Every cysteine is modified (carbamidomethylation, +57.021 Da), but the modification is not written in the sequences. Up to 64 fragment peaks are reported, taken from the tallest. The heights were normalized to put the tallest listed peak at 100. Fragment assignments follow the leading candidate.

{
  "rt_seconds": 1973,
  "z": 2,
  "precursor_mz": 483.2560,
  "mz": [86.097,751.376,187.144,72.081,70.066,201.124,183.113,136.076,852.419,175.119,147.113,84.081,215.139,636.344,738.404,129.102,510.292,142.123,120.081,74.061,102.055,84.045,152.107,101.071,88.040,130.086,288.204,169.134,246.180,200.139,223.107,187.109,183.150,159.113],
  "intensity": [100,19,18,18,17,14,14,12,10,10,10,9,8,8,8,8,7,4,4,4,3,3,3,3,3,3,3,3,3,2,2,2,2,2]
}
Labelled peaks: 74.061 -> imm. T; 86.097 -> imm. L/I; 88.040 -> imm. D; 120.081 -> imm. F; 175.119 -> y1; 187.144 -> a2; 215.139 -> b2; 288.204 -> y2; 636.344 -> y5; 751.376 -> y6; 852.419 -> y7
Top candidate: LTDSNFLR
How sure: almost certain
Modifications: none
Molecular formula: C42H68N12O14
Calculated monoisotopic mass: 964.4978 Da
Precursor mass error: -0.4 ppm
Bonds covered: 5 of 7
Protein: Dynein axonemal heavy chain 6 (DNAH6, Q9C0G6)
Protein's organism: Homo sapiens
Observed mass: 964.497 Da
Residues whose order the peaks leave open: S4-F6

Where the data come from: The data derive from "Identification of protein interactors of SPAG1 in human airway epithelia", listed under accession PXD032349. Sample species: Homo sapiens. The proteins were cleaved with trypsin. The fragmentation method was HCD, and the measurements were made on Q Exactive HF.